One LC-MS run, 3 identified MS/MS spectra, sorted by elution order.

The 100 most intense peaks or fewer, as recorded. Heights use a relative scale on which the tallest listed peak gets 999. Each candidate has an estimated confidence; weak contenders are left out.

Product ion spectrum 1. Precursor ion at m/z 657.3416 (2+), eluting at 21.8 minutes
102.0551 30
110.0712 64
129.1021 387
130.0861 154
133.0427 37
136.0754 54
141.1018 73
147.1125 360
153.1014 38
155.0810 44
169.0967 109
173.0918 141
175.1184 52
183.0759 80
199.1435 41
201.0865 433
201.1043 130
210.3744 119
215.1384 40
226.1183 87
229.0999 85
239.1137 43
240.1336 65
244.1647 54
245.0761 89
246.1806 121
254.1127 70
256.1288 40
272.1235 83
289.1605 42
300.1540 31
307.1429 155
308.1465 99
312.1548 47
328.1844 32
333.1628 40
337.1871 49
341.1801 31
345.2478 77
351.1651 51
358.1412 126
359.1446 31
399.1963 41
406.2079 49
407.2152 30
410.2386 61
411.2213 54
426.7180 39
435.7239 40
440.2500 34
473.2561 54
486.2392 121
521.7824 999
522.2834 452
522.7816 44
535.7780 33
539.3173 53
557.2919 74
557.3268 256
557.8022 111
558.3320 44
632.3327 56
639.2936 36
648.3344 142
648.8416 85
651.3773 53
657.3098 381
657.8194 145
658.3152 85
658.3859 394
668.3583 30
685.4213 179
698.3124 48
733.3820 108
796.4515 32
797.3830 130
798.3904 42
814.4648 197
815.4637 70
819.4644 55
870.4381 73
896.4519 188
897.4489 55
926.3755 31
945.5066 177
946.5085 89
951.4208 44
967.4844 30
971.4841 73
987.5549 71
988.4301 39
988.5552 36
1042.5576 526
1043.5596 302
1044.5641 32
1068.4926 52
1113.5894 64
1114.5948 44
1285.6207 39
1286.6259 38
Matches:
- EAAPMEKPDVVK: 0.99
Share of listed intensity explained: 64% | Bonds covered: 9 of 11
Assignments: a(1) at 102.0551, y(1)-18 at 129.1021, y(1)-17 at 130.0861, int. AP-28 at 141.1018, y(1) at 147.1125, int. AP at 169.0967, a(2) at 173.0918, b(2)-18 at 183.0759, int. VV at 199.1435, b(2) at 201.0865, int. PM-28 at 201.1043, int. PM at 229.0999, int. AAP at 240.1336, y(2) at 246.1806, b(3)-18 at 254.1127, b(3) at 272.1235, int. PDV at 312.1548, int. KPD at 341.1801, y(3) at 345.2478, b(4)-18 at 351.1651, int. PME at 358.1412, int. PME iso1 at 359.1446, int. PDVV at 411.2213, int. KPDV at 440.2500, y(8)^2 at 473.2561, int. PMEK at 486.2392, y(9)^2 at 521.7824, y(9)^2 iso1 at 522.2834, y(9)^2 iso2 at 522.7816, y(5)-18 at 539.3173, y(5) at 557.3268, y(5) iso1 at 558.3320, precursor-18^2 at 648.3344, precursor-18^2 iso1 at 648.8416, y(6) at 685.4213, int. PMEKPD at 698.3124, y(7)-18 at 796.4515, y(7) at 814.4648, y(7) iso1 at 815.4637, y(8) at 945.5066, y(8) iso1 at 946.5085, b(9)-18 at 951.4208, y(9) at 1042.5576, y(9) iso1 at 1043.5596, y(9) iso2 at 1044.5641, b(10) at 1068.4926, y(10) at 1113.5894, y(10) iso1 at 1114.5948

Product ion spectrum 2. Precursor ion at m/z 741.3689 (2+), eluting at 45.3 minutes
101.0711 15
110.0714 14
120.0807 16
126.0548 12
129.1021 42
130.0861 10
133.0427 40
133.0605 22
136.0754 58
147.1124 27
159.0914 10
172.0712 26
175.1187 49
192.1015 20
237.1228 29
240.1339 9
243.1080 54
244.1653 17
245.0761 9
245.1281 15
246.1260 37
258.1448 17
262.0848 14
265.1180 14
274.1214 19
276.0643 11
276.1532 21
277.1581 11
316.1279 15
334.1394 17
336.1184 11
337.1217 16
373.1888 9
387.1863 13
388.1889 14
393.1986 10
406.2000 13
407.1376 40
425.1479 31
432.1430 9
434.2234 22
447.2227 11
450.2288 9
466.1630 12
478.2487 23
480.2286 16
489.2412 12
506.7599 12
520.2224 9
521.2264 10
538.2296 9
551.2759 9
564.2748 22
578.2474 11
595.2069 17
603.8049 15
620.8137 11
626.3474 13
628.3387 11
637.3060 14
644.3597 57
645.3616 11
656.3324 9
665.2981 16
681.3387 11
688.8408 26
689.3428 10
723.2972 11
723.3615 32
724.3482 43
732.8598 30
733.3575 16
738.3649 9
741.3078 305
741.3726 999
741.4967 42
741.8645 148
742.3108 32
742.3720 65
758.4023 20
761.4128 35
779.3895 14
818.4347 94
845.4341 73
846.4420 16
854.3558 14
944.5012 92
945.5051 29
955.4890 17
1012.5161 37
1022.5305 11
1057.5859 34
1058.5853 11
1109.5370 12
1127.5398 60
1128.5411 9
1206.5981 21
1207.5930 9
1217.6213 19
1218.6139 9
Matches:
- YTC[Carbamidomethyl]IVSNPLGTEK: 0.99
Share of listed intensity explained: 23% | Bonds covered: 9 of 12
Assignments: y(1)-18 at 129.1021, y(1)-17 at 130.0861, immonium C(cam) at 133.0427, immonium Y at 136.0754, y(1) at 147.1124, a(2) at 237.1228, y(2)-18 at 258.1448, b(2) at 265.1180, y(2) at 276.1532, int. C[Carbamidomethyl]IV at 373.1888, b(3)-18 at 407.1376, b(3) at 425.1479, y(4) at 434.2234, b(4)-18 at 520.2224, b(4) at 538.2296, y(6)-18 at 626.3474, b(5) at 637.3060, y(6) at 644.3597, y(6) iso1 at 645.3616, precursor-17^2 at 732.8598, precursor-17^2 iso1 at 733.3575, y(7) at 758.4023, y(8) at 845.4341, y(8) iso1 at 846.4420, y(9) at 944.5012, y(9) iso1 at 945.5051, y(10) at 1057.5859, y(10) iso1 at 1058.5853, y(11) at 1217.6213

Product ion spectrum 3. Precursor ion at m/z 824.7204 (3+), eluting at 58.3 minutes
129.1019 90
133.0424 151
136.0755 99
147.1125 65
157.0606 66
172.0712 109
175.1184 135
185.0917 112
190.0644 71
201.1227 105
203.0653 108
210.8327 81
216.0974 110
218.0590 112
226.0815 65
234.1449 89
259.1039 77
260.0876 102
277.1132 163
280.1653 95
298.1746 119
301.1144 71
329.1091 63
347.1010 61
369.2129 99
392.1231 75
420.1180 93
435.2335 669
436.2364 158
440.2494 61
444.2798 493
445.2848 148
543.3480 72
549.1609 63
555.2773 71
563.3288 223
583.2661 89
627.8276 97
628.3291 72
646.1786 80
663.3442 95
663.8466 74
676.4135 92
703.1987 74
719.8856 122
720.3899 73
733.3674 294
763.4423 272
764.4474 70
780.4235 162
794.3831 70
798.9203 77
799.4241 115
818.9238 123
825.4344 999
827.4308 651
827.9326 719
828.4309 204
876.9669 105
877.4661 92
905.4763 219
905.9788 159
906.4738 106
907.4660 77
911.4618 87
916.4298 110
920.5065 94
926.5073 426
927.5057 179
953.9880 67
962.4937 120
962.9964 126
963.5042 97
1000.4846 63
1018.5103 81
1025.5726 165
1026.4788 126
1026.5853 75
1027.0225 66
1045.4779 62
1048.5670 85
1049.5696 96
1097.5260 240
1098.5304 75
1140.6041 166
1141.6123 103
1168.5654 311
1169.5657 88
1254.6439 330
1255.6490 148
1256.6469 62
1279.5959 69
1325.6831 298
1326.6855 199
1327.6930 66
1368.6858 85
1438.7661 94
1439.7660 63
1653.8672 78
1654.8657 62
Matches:
- SDGC[Carbamidomethyl]ENGVGGTLANDVYSLKPYR: 0.99
Share of listed intensity explained: 63% | Bonds covered: 19 of 22
Assignments: immonium C(cam) at 133.0424, immonium Y at 136.0755, int. NG at 172.0712, y(1) at 175.1184, int. GC[Carbamidomethyl]-28 at 190.0644, int. SL at 201.1227, b(2) at 203.0653, int. GGT at 216.0974, int. GC[Carbamidomethyl] at 218.0590, b(3) at 260.0876, int. ENG at 301.1144, int. GC[Carbamidomethyl]E at 347.1010, a(4) at 392.1231, b(4) at 420.1180, y(3) at 435.2335, y(3) iso1 at 436.2364, b(5) at 549.1609, y(4) at 563.3288, y(10)^2 at 627.8276, y(10)^2 iso1 at 628.3291, b(6)-17 at 646.1786, y(11)^2 at 663.3442, y(11)^2 iso1 at 663.8466, y(5) at 676.4135, b(7)-17 at 703.1987, y(12)^2 at 719.8856, y(12)^2 iso1 at 720.3899, y(6) at 763.4423, y(6) iso1 at 764.4474, y(14)^2 at 798.9203, y(14)^2 iso1 at 799.4241, y(15)-17^2 at 818.9238, y(15)^2 at 827.4308, y(15)^2 iso1 at 827.9326, y(15)^2 iso2 at 828.4309, y(16)^2 at 876.9669, y(16)^2 iso1 at 877.4661, y(17)^2 at 905.4763, y(17)^2 iso1 at 905.9788, y(17)^2 iso2 at 906.4738, y(7) at 926.5073, y(7) iso1 at 927.5057, y(18)-17^2 at 953.9880, y(18)^2 at 962.4937, y(18)^2 iso1 at 962.9964, y(18)^2 iso2 at 963.5042, y(19)-17^2 at 1018.5103, y(8) at 1025.5726, y(19)^2 at 1027.0225, y(9) at 1140.6041, y(9) iso1 at 1141.6123, y(10) at 1254.6439, y(10) iso1 at 1255.6490, y(10) iso2 at 1256.6469, y(11) at 1325.6831, y(11) iso1 at 1326.6855, y(11) iso2 at 1327.6930, y(12) at 1438.7661, y(12) iso1 at 1439.7660, y(15) at 1653.8672, y(15) iso1 at 1654.8657

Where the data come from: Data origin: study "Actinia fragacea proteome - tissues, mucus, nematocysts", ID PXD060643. Sampled organism(s): Actinia fragacea. Sample details: material: nematocysts; extract: SDT buffer protein extract, trypsin digest. Proteins were proteolysed with trypsin. Acquisition was done on Q Exactive HF.